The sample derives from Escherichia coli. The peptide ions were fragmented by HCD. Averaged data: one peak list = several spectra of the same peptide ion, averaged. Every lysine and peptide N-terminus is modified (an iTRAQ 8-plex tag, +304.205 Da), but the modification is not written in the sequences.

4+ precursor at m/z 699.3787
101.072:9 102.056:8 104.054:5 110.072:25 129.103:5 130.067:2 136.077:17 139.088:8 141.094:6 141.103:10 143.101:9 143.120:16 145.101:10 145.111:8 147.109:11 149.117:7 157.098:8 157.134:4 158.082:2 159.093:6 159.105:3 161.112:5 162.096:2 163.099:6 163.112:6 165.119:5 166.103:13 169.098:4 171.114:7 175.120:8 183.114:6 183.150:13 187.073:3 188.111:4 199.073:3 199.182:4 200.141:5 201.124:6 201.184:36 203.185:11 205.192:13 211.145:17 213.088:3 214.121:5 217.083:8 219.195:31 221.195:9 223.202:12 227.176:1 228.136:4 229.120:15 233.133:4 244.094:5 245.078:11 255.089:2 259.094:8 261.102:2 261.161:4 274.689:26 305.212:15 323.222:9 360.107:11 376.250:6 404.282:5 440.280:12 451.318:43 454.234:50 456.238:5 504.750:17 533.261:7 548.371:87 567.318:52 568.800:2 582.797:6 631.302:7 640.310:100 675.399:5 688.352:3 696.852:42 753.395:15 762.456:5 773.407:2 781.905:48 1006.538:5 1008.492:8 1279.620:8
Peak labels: 451.318 -> y(1) | 548.371 -> y(2) | 274.689 -> y(2)²⁺ | 1006.538 -> y(6) | 1008.492 -> b(6) | 504.750 -> b(6)²⁺ | 533.261 -> b(7)²⁺ | 582.797 -> b(8)²⁺ | 1279.620 -> b(9) | 640.310 -> b(9)²⁺ | 696.852 -> b(10)²⁺ | 753.395 -> b(11)²⁺ | 781.905 -> b(12)²⁺ | 631.302 -> b(9)-H2O²⁺ | 360.107 -> int. DED | 102.056 -> imm. E | 305.212 -> intact tag
Top candidate: RSEESN(+0.98)GVDLLGIIDEDVPK [99%]
Formula: C106[13C]14H200N30[15N]2O43 | Theoretical neutral mass: 2793.4857 Da | Source protein: Imidazole glycerol phosphate synthase subunit HisH (hisH, P60595) | Protein positions: 86-105 | Species: Escherichia coli